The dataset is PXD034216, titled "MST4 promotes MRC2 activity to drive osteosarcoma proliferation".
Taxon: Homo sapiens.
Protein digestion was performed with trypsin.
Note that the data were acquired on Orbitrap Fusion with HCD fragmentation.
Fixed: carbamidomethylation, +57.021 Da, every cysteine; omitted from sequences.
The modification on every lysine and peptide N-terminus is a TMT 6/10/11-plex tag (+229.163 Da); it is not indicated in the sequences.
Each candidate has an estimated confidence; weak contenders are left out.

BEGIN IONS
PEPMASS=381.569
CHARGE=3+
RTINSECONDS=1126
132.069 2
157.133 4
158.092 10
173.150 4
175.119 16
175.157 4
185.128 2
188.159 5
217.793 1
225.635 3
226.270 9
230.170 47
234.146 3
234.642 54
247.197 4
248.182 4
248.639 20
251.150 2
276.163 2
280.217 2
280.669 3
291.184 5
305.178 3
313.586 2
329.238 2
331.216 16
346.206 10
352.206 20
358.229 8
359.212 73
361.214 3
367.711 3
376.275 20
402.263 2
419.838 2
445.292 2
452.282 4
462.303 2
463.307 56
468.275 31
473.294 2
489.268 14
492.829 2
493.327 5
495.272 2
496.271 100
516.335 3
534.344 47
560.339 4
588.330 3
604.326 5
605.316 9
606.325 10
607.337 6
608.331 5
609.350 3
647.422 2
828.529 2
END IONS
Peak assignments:
175.119 y1
534.344 y4
647.422 y5
359.212 b1
496.271 b2
248.639 b2++
609.350 b3
305.178 b3++
158.092 y1-NH3
331.216 a1
468.275 a2
251.150 HL internal
230.170 tag ion
Candidate: EHLLFVR
ID confidence: low, 55%
Other possibilities: anything else - low, 45%
Measured neutral mass: 1141.685 Da